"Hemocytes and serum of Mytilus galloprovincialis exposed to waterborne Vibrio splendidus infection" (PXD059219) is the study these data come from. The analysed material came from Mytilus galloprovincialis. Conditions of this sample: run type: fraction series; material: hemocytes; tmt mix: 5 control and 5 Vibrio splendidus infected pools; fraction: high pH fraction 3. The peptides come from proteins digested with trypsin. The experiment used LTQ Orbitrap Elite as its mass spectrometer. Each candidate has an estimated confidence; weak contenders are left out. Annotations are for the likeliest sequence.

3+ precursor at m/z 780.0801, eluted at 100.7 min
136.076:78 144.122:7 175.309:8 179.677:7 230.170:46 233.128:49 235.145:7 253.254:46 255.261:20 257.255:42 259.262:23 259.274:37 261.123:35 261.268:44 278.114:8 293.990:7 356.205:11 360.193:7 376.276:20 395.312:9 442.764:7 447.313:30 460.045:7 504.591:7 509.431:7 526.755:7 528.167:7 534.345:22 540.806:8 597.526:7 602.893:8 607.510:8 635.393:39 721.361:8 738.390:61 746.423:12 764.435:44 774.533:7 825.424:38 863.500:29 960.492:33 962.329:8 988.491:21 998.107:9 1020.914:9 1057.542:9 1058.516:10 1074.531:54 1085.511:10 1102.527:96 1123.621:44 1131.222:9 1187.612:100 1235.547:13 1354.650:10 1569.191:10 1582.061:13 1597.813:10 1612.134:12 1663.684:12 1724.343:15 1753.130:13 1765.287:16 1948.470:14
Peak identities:
m/z 376.276: y1 +K[+229.1629]
m/z 447.313: y2 +A
m/z 534.345: y3 +S
m/z 635.393: y4 +T
m/z 764.435: y5 +E
m/z 863.500: y6 +V
m/z 1123.621: y8 +PY
m/z 356.205: b3 +QAR
m/z 738.390: b7
m/z 825.424: b8 +S
m/z 988.491: b9 +Y
m/z 1102.527: b10 +N
m/z 746.423: y5-18
m/z 721.361: b7-17
m/z 1085.511: b10-17
m/z 960.492: a9
m/z 1074.531: a10
m/z 360.193: int PYV
m/z 136.076: Y immonium
m/z 230.170: whole tag
Proposed sequence: QARPVADSYNIPYVETSAK[+229.1629]
Probability: 0.99
Could also be: none in contention
Modifications: a TMT 6/10/11-plex tag on K19
Molecular formula: C101[13C]4H165N26[15N]O33
Calculated monoisotopic mass: 2337.2168 Da
Error: +0.7 ppm
Backbone bonds with an ion: 12 of 18
Precursor neutral mass: 2337.218 Da